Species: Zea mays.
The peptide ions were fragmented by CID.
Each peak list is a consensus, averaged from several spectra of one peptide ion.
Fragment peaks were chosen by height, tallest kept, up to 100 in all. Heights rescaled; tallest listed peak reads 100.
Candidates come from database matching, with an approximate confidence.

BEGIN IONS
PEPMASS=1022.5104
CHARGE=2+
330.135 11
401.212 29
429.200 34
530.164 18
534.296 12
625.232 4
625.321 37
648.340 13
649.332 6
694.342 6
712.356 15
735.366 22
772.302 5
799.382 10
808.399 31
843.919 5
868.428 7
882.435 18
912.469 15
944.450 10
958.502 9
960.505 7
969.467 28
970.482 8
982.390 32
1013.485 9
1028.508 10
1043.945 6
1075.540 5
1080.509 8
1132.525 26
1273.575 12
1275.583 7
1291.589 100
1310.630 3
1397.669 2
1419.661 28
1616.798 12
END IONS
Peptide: VGGSGAPVSSLYSFSGGPVYR
Match confidence: very strong, 99%
Matched intensity: 59%
Backbone bonds with an ion: 12 of 20
Order taken from the database: V1-G2, G3-G5, P7-V8, P18-R21
Explained peaks:
  534.296 y4
  648.340 y6
  735.366 y7
  882.435 y8
  969.467 y9
  1132.525 y10
  1419.661 y13
  808.399 y15(2+)
  843.919 y16(2+)
  944.450 y19(2+)
  429.200 b6
  625.321 b8
  712.356 b9
  799.382 b10
  912.469 b11
  1075.540 b12
  694.342 b9-18
  401.212 a6
  1013.485 precursor-18(2+)
  649.332 y6 iso1
  970.482 y9 iso1